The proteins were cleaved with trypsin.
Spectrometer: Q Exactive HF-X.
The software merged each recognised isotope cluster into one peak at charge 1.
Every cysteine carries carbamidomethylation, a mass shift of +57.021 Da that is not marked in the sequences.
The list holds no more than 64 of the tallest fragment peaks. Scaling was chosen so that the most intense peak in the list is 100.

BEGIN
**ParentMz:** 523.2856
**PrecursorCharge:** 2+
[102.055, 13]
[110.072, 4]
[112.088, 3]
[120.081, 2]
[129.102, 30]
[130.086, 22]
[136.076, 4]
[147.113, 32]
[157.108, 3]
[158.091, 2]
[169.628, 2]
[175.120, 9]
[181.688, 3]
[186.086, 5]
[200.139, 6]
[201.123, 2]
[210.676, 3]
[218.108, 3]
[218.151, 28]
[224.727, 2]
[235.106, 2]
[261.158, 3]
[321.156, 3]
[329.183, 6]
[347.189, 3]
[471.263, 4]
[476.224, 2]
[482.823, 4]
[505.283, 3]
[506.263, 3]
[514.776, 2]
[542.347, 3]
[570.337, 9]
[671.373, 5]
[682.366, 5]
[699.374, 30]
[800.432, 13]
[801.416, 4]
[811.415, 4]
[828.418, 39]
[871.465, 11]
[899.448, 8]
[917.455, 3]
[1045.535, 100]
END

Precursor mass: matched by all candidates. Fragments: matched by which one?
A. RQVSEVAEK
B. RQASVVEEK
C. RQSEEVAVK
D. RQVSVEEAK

Answer: D
Tally of matched b and y ions: 5 for A, 2 for B, 2 for C and 8 for D.

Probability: 0.99
Interpreted peaks:
  102.055 immonium E
  129.102 y1-H2O
  130.086 y1-NH3
  147.113 y1
  200.139 y2-H2O
  201.123 y2-NH3
  218.151 y2
  329.183 y3-H2O
  347.189 y3
  471.263 b4
  514.776 prec-NH3(2+)
  570.337 b5
  699.374 b6
  828.418 b7
  871.465 y8-H2O
  899.448 b8